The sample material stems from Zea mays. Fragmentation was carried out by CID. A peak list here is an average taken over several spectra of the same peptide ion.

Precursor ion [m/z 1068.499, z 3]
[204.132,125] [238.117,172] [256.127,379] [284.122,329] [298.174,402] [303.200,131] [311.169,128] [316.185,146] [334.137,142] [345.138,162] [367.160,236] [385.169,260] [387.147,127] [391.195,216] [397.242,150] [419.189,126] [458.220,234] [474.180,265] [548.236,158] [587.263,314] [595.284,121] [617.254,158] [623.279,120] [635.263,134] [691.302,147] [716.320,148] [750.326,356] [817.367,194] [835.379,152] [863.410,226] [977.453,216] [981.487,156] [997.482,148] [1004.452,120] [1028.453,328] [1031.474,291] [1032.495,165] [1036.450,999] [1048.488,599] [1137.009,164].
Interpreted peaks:
204.132 → y2
303.200 → y3
981.487 → y10
1028.453 → y19^2+
284.122 → b3
385.169 → b4
548.236 → b5
635.263 → b6
835.379 → b8
367.160 → b4-H2O
617.254 → b6-H2O
716.320 → b7-H2O
817.367 → b8-H2O
256.127 → a3
298.174 → int. TVP
316.185 → int. TLT
419.189 → int. PGTY
623.279 → int. PGTYGF
Sequences that fit: {"PGETYSVTLTVPGTYGFYC(cam)EPHQGAGMVGK": "90%"}
Mods: carbamidomethylation on C19 | Molecular formula: C143H211N35O45S2